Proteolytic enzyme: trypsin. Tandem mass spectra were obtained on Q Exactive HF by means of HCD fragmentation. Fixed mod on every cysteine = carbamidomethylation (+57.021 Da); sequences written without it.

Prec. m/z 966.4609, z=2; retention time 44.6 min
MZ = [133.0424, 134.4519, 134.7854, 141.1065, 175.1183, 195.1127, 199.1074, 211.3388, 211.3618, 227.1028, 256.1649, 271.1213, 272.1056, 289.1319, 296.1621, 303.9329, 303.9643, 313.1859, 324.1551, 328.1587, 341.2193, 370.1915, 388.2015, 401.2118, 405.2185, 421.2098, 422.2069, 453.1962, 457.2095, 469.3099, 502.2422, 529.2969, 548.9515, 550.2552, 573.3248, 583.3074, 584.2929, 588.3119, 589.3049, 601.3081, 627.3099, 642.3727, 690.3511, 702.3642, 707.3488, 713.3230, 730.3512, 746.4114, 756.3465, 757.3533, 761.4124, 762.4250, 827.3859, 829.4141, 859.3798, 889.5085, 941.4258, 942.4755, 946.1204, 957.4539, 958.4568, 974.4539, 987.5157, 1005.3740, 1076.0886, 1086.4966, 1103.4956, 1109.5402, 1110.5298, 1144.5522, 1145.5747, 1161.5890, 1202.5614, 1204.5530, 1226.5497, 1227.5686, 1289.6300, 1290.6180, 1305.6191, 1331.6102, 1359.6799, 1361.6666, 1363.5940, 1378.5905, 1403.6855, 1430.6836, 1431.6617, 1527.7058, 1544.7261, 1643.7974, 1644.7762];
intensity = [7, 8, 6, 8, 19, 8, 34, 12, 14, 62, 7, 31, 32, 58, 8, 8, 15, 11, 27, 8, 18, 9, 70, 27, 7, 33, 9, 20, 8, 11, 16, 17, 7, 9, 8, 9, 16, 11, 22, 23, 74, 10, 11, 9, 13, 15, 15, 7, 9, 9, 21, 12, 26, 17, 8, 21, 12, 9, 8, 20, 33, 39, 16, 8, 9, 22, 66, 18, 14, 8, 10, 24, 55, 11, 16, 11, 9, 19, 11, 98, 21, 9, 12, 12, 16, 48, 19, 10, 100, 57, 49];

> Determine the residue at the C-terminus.
Arginine (R)

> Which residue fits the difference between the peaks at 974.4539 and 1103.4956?
The residue matching the gap of 129.0417 is glutamate (E), residue mass 129.0426.

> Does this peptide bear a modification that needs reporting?
The answer is no.

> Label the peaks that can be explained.
175.12: y1 +R
401.21: y3 +PE
627.31: y5 +PE
756.35: y6 +E
827.39: y7 +A
974.45: y8 +F
1103.50: y9 +E
1202.56: y10 +V
1331.61: y11 +E
1430.68: y12 +V
1544.73: y13 +N
1643.80: y14 +V
289.13: b2 +CK
388.20: b3 +V
502.24: b4 +N
601.31: b5 +V
730.35: b6 +E
829.41: b7 +V
958.46: b8 +E
1305.62: b11 +FAE
1527.71: y13-NH3
271.12: b2-H2O
272.11: b2-NH3
370.19: b3-H2O
583.31: b5-H2O
584.29: b5-NH3
713.32: b6-NH3
941.43: b8-NH3
757.35: b13-H2O^2
133.04: a1
957.45: prec-H2O^2
199.11: internal EP-CO
227.10: internal EP
313.19: internal VNV
324.16: internal PEP
453.20: internal EPEP

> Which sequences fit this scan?
CKVNVEVEFAEPEPER (high)

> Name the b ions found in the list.
b2, b3, b4, b5, b6, b7, b8 and b11.

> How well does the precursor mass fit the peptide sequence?
Error in ppm: -1.2 (calculated m/z 966.4620).

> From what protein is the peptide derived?
Titin (Ttn, A2ASS6), residues 1649 to 1664.

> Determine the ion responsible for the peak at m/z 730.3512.
The ion b6 gives the peak at m/z 730.3512; it corresponds to the first 6 residues (CKVNVE), charge 1+.